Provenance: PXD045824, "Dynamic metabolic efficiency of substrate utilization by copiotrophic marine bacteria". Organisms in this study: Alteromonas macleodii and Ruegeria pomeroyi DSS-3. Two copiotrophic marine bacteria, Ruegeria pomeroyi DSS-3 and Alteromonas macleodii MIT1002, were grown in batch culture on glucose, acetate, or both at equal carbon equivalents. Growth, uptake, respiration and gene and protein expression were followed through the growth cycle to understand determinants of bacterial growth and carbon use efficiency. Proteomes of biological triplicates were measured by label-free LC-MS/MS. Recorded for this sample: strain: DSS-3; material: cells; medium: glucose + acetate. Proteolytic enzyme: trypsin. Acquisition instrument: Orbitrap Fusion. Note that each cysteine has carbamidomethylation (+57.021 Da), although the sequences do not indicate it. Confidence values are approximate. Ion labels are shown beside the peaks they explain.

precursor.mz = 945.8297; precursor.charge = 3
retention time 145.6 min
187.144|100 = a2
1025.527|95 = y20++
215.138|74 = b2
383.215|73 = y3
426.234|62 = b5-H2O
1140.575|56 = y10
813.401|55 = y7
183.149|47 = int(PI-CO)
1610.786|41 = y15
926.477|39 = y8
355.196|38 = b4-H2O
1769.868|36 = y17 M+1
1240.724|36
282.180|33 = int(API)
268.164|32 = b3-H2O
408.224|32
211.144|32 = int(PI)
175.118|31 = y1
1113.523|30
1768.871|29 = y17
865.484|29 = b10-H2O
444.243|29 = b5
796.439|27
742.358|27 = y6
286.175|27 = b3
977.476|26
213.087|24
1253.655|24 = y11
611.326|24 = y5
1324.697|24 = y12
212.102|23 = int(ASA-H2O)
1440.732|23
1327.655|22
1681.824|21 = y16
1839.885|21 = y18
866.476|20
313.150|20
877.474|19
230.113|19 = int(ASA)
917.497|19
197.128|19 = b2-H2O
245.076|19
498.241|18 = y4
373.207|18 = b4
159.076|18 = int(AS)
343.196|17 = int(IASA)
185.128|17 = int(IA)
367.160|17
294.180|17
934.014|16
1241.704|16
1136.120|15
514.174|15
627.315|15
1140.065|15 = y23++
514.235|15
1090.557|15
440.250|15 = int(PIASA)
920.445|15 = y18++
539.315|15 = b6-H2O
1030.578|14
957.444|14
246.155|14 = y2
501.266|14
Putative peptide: TIASAITGAPIASAGNDALDVLAMLDHAR, 99%
Modifications: none; Calculated mass: 2834.4596 Da; Precursor mass error: +2.7 ppm; Share of listed intensity explained: 73%; Bond coverage: 21 of 28; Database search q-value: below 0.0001; Precursor neutral mass: 2834.467 Da; Stretches of unproven order: T1-I2, T7-A9, P10-I11, G15-D17, D20-V21